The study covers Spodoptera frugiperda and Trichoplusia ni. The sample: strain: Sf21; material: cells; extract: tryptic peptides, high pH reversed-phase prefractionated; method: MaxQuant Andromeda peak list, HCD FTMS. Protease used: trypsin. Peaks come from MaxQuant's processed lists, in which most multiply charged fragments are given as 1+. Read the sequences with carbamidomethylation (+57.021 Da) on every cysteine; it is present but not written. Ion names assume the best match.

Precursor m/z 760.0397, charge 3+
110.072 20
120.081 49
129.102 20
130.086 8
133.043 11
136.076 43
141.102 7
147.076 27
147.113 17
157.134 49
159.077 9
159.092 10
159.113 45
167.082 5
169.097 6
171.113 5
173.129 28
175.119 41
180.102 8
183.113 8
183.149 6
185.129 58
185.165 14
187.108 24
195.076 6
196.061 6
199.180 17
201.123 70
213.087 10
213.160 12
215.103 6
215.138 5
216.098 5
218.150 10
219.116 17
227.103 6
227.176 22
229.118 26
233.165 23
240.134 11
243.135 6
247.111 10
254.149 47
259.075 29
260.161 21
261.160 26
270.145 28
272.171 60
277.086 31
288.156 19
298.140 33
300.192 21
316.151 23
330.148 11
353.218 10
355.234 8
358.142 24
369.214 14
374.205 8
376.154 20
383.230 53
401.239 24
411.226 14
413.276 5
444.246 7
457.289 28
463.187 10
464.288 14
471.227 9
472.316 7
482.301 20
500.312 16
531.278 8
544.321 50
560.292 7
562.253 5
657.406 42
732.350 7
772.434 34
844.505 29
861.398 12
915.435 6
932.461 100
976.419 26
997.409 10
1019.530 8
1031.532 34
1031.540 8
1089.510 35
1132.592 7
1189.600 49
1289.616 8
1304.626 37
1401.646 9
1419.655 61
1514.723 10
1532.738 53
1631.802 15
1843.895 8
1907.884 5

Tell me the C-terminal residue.
Residue: arginine (R).

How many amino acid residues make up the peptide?
The peptide is 21 residues long.

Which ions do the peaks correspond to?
{"175.119": "y1 +R", "272.171": "y2 +P", "457.289": "y4 +GK", "544.321": "y5 +S", "657.406": "y6 +L", "772.434": "y7 +D", "932.461": "y8 +C", "1031.532": "y9 +V", "1189.600": "y11 +GT", "1304.626": "y12 +D", "1419.655": "y13 +D", "1532.738": "y14 +L", "1631.802": "y15 +V", "1907.884": "y17 +EM(ox)", "185.129": "b2 +LA", "1089.510": "b10", "915.435": "y8-NH3", "1401.646": "y13-H2O", "1514.723": "y14-H2O", "1843.895": "y17-CH4SO", "254.149": "b3-H2O", "353.218": "b4-H2O", "157.134": "a2", "298.140": "int SVE-H2O", "316.151": "int SVE", "358.142": "int VEM(ox)-H2O", "376.154": "int VEM(ox)", "463.187": "int SVEM(ox)", "133.043": "Imm-C(cam)"}

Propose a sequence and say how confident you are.
LASVEM(ox)VLDDGTVCDLSGKPR (0.99)

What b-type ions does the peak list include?
b2 and b10.

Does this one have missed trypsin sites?
Zero missed sites.